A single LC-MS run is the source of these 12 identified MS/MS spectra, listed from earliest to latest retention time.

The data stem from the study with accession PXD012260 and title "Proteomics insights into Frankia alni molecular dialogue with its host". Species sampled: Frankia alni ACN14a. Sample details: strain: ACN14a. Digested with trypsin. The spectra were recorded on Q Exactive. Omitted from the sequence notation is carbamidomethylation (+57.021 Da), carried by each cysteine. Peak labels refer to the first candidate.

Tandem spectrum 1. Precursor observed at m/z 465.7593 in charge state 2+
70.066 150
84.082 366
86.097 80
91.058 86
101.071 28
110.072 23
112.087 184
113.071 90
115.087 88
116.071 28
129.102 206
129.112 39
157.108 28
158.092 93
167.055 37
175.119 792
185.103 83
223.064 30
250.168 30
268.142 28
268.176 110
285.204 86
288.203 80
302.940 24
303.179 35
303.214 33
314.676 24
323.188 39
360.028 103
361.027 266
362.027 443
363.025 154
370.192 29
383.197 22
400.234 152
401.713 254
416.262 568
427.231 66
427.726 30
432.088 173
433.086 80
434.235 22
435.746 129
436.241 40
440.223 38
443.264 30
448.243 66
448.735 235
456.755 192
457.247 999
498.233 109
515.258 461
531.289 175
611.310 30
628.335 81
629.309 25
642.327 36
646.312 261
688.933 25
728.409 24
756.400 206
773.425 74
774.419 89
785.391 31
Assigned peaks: 84.082 is Imm-K-NH3 | 86.097 is Imm-L/I | 101.071 is Imm-Q | 112.087 is Imm-R-NH3 | 129.112 is Imm-R | 157.108 is y1-H2O | 158.092 is y1-NH3 | 175.119 is y1 | 268.176 is b2-NH3 | 285.204 is b2 | 303.179 is y2 | 314.676 is b5++ | 370.192 is b6-NH3++ | 400.234 is b3 | 401.713 is y6++ | 416.262 is y3 | 456.755 is p-H2O++ | 457.247 is p-NH3++ | 498.233 is b4-NH3 | 515.258 is b4 | 531.289 is y4 | 611.310 is b5-NH3 | 646.312 is y5 | 728.409 is a6 | 756.400 is b6 | 785.391 is y6-NH3
First choice: KRDDLQR
Match confidence: very high
PTMs: none; Chemical formula: C37H67N15O13; Precursor error: -0.2 ppm; Cleavages seen: 6 of 6; From protein: Nucleotide-binding protein FRAAL1054 (FRAAL1054, Q0RRU6)

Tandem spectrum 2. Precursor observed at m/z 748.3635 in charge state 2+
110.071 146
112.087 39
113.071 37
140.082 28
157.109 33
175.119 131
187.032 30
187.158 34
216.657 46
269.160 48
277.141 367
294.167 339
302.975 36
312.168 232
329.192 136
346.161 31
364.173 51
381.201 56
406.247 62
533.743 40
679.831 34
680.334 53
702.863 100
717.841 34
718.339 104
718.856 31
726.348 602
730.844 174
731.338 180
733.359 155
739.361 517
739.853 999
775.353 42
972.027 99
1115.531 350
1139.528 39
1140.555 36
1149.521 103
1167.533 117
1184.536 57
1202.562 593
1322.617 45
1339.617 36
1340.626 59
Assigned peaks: 110.071 is Imm-H | 112.087 is Imm-R-NH3 | 157.109 is y1-H2O | 175.119 is y1 | 277.141 is b2-NH3 | 294.167 is b2 | 312.168 is y3-NH3 | 329.192 is y3 | 364.173 is b3-NH3 | 381.201 is b3 | 533.743 is b11++ | 679.831 is y14++ | 680.334 is y14++ M+1 | 718.339 is y7 | 739.361 is p-H2O++ | 739.853 is p-NH3++ | 775.353 is y8 | 1115.531 is y12 | 1149.521 is b12-H2O | 1167.533 is b12 | 1184.536 is y13-H2O | 1202.562 is y13 | 1340.626 is y14-H2O
First choice: HRSPGSVGGCATPGR
Match confidence: very high
PTMs: only the fixed ones; Chemical formula: C59H98N24O20S; Precursor error: +1.0 ppm; Cleavages seen: 8 of 14; From protein: Large ribosomal subunit protein uL3 (rplC, Q0RRS1)

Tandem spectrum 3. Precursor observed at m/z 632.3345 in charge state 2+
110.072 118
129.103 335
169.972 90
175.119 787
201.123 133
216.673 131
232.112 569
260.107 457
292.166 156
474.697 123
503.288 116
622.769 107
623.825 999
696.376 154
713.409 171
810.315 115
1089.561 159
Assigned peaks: 175.119 is y1 | 232.112 is a2 | 260.107 is b2 | 292.166 is int. YK | 623.825 is p-NH3++ | 696.376 is y6-NH3 | 713.409 is y6 | 1089.561 is b9
First choice: CVYKPVRGER
Match confidence: high
PTMs: only the fixed ones; Chemical formula: C54H90N18O15S; Precursor error: -0.7 ppm; Cleavages seen: 3 of 9; From protein: Phosphatidylinositol 3-and 4-kinase (FRAAL2856, Q0RLV4)

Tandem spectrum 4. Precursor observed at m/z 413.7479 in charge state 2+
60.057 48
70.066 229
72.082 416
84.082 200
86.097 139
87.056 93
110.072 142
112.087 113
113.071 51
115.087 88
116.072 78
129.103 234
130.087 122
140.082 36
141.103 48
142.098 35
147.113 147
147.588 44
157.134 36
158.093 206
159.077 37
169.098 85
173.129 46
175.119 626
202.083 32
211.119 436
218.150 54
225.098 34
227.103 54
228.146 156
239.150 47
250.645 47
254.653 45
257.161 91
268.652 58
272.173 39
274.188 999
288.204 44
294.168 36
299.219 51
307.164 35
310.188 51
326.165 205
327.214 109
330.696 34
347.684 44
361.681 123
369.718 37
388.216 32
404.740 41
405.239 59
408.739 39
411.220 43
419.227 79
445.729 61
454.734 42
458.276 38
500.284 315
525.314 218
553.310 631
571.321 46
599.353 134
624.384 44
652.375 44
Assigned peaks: 70.066 is Imm-P | 72.082 is Imm-V | 112.087 is Imm-R-NH3 | 158.093 is y1-NH3 | 175.119 is y1 | 211.119 is b2-NH3 | 227.103 is int. PE | 228.146 is b2 | 250.645 is y4++ | 257.161 is y2-NH3 | 274.188 is y2 | 299.219 is a3 | 310.188 is b3-NH3 | 327.214 is b3 | 369.718 is y6-NH3++ | 404.740 is p-H2O++ | 405.239 is p-NH3++ | 500.284 is y4 | 525.314 is a5 | 553.310 is b5 | 599.353 is y5 | 624.384 is a6 | 652.375 is b6
First choice: ARVPEVR
Match confidence: high
PTMs: none; Chemical formula: C35H63N13O10; Precursor error: -1.0 ppm; Cleavages seen: 4 of 6; From protein: Oligoribonuclease (orn, Q0RPW6)

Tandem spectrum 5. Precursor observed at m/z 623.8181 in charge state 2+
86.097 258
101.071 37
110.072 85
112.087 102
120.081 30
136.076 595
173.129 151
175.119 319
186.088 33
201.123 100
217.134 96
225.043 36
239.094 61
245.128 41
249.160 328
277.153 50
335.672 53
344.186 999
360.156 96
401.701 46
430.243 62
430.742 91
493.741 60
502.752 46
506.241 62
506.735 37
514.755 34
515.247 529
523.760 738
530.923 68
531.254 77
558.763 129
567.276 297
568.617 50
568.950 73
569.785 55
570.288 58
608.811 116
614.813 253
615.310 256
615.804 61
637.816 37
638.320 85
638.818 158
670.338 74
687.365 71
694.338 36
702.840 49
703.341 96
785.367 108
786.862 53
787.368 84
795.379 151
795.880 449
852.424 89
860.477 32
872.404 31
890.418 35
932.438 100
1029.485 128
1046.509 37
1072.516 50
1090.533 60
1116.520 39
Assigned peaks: 86.097 is Imm-L/I | 101.071 is Imm-Q | 112.087 is Imm-R-NH3 | 120.081 is Imm-F | 173.129 is a2 | 175.119 is y1 | 201.123 is b2 | 217.134 is int. PF-CO | 245.128 is int. PF | 335.672 is y5-NH3++ | 344.186 is y5++ | 360.156 is int. PFD | 401.701 is y6++ | 514.755 is y8-H2O++ | 515.247 is y8-NH3++ | 523.760 is y8++ | 558.763 is y9-NH3++ | 567.276 is y9++ | 614.813 is p-H2O++ | 615.310 is p-NH3++ | 670.338 is y5-NH3 | 687.365 is y5 | 785.367 is y6-NH3 | 932.438 is y7-NH3 | 1029.485 is y8-NH3 | 1046.509 is y8 | 1072.516 is b9 | 1116.520 is y9-NH3
First choice: ISPFDNQNRR
Match confidence: very high
PTMs: none; Chemical formula: C52H83N19O17; Precursor error: +0.2 ppm; Cleavages seen: 5 of 9; From protein: Peptide chain release factor 2 (prfB, Q0RR11)

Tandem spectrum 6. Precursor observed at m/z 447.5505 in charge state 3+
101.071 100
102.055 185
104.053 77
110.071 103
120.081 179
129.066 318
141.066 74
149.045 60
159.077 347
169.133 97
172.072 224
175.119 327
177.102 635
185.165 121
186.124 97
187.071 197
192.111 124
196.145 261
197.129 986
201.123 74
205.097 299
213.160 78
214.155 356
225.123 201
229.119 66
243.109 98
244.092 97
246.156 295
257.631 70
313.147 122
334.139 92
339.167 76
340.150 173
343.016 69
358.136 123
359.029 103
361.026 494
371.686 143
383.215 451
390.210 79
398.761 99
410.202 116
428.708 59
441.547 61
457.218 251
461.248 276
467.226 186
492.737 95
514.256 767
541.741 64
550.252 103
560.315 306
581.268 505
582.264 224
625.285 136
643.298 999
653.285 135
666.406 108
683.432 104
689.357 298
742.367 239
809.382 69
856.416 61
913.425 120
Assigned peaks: 101.071 is a1 | 102.055 is Imm-E | 104.053 is Imm-M | 110.071 is Imm-H | 129.066 is int. AG | 159.077 is int. DA-CO | 172.072 is int. GN | 175.119 is y1 | 187.071 is int. DA | 192.111 is y3++ | 201.123 is int. ID-CO | 214.155 is a2 | 225.123 is b2-NH3 | 229.119 is int. ID | 243.109 is int. AGN | 244.092 is int. DAG | 246.156 is y2 | 257.631 is y4++ | 313.147 is y5-H2O++ | 339.167 is b3-H2O | 340.150 is b3-NH3 | 358.136 is int. DAGN | 371.686 is y6++ | 383.215 is y3 | 410.202 is b4-H2O | 428.708 is y7++ | 441.547 is p-H2O+++ | 457.218 is y8++ | 467.226 is b5-H2O | 492.737 is y9++ | 514.256 is y4 | 541.741 is y10-NH3++ | 550.252 is y10++ | 581.268 is b6-H2O | 625.285 is y5-H2O | 643.298 is y5 | 742.367 is y6 | 809.382 is b8-H2O | 856.416 is y7 | 913.425 is y8
First choice: QIDAGNVEMHAR
Match confidence: very high
PTMs: none; Chemical formula: C54H89N19O19S; Precursor error: -0.5 ppm; Cleavages seen: 10 of 11; From protein: succinate dehydrogenase (sdhA, Q0RE27)

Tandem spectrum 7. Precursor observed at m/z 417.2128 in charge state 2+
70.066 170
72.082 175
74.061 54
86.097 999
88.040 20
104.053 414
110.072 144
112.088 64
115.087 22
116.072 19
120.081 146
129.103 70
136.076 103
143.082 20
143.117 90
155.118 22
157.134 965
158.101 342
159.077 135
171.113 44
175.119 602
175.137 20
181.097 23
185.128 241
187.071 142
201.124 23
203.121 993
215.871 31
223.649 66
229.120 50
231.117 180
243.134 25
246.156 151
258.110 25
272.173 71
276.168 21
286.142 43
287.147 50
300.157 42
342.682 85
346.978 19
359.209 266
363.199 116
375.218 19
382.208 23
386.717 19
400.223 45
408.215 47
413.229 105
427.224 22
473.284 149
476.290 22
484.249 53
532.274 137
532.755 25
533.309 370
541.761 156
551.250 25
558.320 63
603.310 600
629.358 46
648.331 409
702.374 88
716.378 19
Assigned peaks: 72.082 is Imm-V | 86.097 is Imm-L/I | 88.040 is Imm-D | 104.053 is Imm-M | 112.088 is Imm-R-NH3 | 143.117 is int. VA-CO | 159.077 is int. AD-CO | 171.113 is int. VA | 175.119 is y1 | 187.071 is int. AD | 201.124 is int. DL-CO | 203.121 is a2 | 229.120 is int. DL | 231.117 is b2 | 243.134 is int. LE | 286.142 is int. VAD | 300.157 is int. ADL | 400.223 is y3-NH3 | 532.274 is y4 | 603.310 is y5 | 702.374 is y6
First choice: MVADLER
Match confidence: high
Close rivals: MVADIER (very low)
Leucine and isoleucine cannot be told apart here.
PTMs: none; Chemical formula: C34H60N10O12S; Precursor error: -0.3 ppm; Cleavages seen: 4 of 6

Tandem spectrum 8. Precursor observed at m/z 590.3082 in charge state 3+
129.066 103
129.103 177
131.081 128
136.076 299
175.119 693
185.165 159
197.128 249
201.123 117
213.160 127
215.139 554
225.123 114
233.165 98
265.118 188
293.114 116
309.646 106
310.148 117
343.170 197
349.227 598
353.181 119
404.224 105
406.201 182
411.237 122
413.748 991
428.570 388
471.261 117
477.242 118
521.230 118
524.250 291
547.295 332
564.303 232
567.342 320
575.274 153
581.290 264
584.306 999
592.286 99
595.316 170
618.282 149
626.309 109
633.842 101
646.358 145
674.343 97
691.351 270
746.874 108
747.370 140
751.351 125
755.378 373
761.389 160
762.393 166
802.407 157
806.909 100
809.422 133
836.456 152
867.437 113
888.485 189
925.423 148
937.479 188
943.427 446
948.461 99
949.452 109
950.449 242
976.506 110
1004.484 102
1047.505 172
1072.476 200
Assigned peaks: 175.119 is y1 | 197.128 is int. VP | 215.139 is a2 | 225.123 is b2-H2O | 349.227 is y6++ | 353.181 is b3-H2O | 413.748 is y7++ | 471.261 is y8++ | 547.295 is y13+++ | 564.303 is y9++ | 567.342 is y5-NH3 | 584.306 is p-H2O+++ | 633.842 is y10-NH3++ | 691.351 is y11-NH3++ | 755.378 is y12-NH3++ | 925.423 is b7-H2O | 943.427 is b7 | 1072.476 is b8
First choice: ELQDRWDEIGRVPR
Match confidence: high
PTMs: none; Chemical formula: C76H121N25O24; Precursor error: +0.6 ppm; Cleavages seen: 6 of 13; From protein: ATPase involved in DNA repair (FRAAL0957, Q0RS42)

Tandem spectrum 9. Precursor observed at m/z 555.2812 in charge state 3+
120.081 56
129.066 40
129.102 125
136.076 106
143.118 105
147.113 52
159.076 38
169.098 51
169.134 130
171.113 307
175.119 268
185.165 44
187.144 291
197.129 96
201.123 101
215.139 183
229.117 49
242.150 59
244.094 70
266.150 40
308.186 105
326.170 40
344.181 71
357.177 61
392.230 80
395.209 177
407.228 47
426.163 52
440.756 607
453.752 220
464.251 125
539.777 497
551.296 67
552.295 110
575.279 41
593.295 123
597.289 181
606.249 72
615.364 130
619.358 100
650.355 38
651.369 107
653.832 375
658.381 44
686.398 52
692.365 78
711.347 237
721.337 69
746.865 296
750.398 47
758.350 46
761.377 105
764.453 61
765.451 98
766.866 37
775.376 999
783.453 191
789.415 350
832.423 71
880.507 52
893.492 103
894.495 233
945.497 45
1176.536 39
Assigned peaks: 129.102 is y1-H2O | 136.076 is Imm-Y | 147.113 is y1 | 395.209 is y7++ | 407.228 is y3 | 426.163 is b4-NH3 | 464.251 is y4 | 575.279 is y5-H2O | 593.295 is y5 | 606.249 is b5 | 692.365 is y6 | 758.350 is b7-H2O | 789.415 is y7 | 832.423 is p++ | 945.497 is y9
First choice: QQADYIGVPVEGPYK
Match confidence: high
PTMs: none; Chemical formula: C76H114N18O24; Precursor error: -2.1 ppm; Cleavages seen: 8 of 14; From protein: Adenosylhomocysteinase (ahcY, Q0RAY6)
Looks chimeric with: LGADIDGDRMPFTVR (3+, m/z 554.95): 171.113 is b2 | 175.119 is y1 | 242.150 is b3 | 357.177 is b4 | 619.358 is y5 | 750.398 is y6

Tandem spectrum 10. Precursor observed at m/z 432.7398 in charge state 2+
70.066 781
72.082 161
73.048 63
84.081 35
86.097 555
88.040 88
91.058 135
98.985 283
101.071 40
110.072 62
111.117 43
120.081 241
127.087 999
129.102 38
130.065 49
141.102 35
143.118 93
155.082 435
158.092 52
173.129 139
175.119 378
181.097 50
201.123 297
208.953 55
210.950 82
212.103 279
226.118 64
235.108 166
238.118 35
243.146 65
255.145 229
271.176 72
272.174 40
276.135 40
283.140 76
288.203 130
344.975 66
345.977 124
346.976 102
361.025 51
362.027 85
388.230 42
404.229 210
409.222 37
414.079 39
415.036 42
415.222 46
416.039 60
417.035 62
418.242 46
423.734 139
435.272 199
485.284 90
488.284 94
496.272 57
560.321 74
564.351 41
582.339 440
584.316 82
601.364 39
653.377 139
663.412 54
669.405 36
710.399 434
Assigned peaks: 70.066 is Imm-P | 86.097 is Imm-L/I | 120.081 is Imm-F | 127.087 is a2 | 155.082 is b2 | 158.092 is y1-NH3 | 175.119 is y1 | 212.103 is b3 | 226.118 is int. PGA | 255.145 is a4 | 271.176 is y2-NH3 | 276.135 is int. GAF | 283.140 is b4 | 288.203 is y2 | 404.229 is y7++ | 418.242 is y3-NH3 | 423.734 is p-H2O++ | 435.272 is y3 | 582.339 is y4 | 653.377 is y5 | 710.399 is y6
First choice: GPGAFFLR
Match confidence: very high
PTMs: none; Chemical formula: C42H61N11O9; Precursor error: -0.4 ppm; Cleavages seen: 7 of 7; From protein: Endopeptidase IV (Protease IV, signal peptide peptidase) (sppA, Q0RCG7)

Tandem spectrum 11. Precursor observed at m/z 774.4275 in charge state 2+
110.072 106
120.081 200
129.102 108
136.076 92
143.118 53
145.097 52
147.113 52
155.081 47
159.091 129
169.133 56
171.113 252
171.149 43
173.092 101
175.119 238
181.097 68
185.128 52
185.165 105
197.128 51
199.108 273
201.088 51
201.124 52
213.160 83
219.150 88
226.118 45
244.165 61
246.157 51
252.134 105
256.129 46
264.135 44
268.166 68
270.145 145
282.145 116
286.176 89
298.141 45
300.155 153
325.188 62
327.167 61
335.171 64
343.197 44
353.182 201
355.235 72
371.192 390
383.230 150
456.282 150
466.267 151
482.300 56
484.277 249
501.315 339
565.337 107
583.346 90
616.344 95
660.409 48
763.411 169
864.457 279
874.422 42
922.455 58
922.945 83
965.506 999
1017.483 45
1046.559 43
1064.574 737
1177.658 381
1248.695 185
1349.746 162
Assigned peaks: 120.081 is Imm-F | 145.097 is int. TA-CO | 155.081 is int. TA-H2O | 171.113 is a2 | 173.092 is int. TA | 175.119 is y1 | 181.097 is b2-H2O | 185.128 is int. AL | 185.165 is int. LV-CO | 199.108 is b2 | 201.124 is int. VT | 213.160 is int. LV | 246.157 is y2 | 252.134 is int. PTA-H2O | 268.166 is int. TAL-H2O | 270.145 is int. PTA | 282.145 is b3-H2O | 286.176 is int. TAL | 300.155 is b3 | 343.197 is a4 | 353.182 is b4-H2O | 371.192 is b4 | 383.230 is int. PTAL | 456.282 is a5 | 466.267 is b5-H2O | 482.300 is int. PTALV | 484.277 is b5 | 501.315 is y5 | 565.337 is b6-H2O | 583.346 is b6 | 616.344 is y6 | 763.411 is y7 | 864.457 is y8 | 965.506 is y9 | 1046.559 is y10-H2O | 1064.574 is y10 | 1177.658 is y11 | 1248.695 is y12 | 1349.746 is y13
First choice: TPTALVTTFDAALAR
Match confidence: very high
PTMs: none; Chemical formula: C69H114N18O22; Precursor error: +3.2 ppm; Cleavages seen: 11 of 14; From protein: Peptide deformylase (def, Q0RM09)

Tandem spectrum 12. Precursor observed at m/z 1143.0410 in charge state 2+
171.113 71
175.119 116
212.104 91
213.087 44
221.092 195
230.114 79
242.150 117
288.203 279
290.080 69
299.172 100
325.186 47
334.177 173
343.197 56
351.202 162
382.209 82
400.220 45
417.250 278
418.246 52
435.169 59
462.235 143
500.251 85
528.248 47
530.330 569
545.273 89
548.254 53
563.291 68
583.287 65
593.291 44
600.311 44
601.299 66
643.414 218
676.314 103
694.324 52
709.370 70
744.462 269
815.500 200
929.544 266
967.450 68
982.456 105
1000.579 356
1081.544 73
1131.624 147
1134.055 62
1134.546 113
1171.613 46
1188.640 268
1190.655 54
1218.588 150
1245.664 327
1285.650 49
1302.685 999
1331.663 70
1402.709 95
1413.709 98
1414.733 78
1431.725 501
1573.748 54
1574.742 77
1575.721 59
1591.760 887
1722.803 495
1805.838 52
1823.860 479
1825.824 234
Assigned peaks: 171.113 is int. GL | 212.104 is int. QT-H2O | 221.092 is b2 | 230.114 is int. QT | 242.150 is int. LQ | 288.203 is y2 | 290.080 is int. CE | 299.172 is int. GLQ | 325.186 is int. LQT-H2O | 334.177 is b3 | 343.197 is int. LQT | 400.220 is y3-NH3 | 417.250 is y3 | 462.235 is b4 | 530.330 is y4 | 545.273 is b5-H2O | 643.414 is y5 | 676.314 is b6-H2O | 694.324 is b6 | 744.462 is y6 | 815.500 is y7 | 929.544 is y8 | 967.450 is y18-H2O++ | 1000.579 is y9 | 1131.624 is y10 | 1171.613 is y11-NH3 | 1188.640 is y11 | 1245.664 is y12 | 1285.650 is y13-NH3 | 1302.685 is y13 | 1413.709 is y14-H2O | 1431.725 is y14 | 1573.748 is y15-H2O | 1574.742 is y15-NH3 | 1591.760 is y15 | 1722.803 is y16 | 1805.838 is y17-H2O | 1823.860 is y17
First choice: YGLQTMCEGGGMANATIIERL
Match confidence: very high
PTMs: only the fixed ones; Chemical formula: C95H157N27O32S3; Precursor error: +1.1 ppm; Cleavages seen: 18 of 20; From protein: 3-ketoacyl-CoA thiolase (Thiolase I, acetyl-CoA transferase) (fadA, Q0RG14)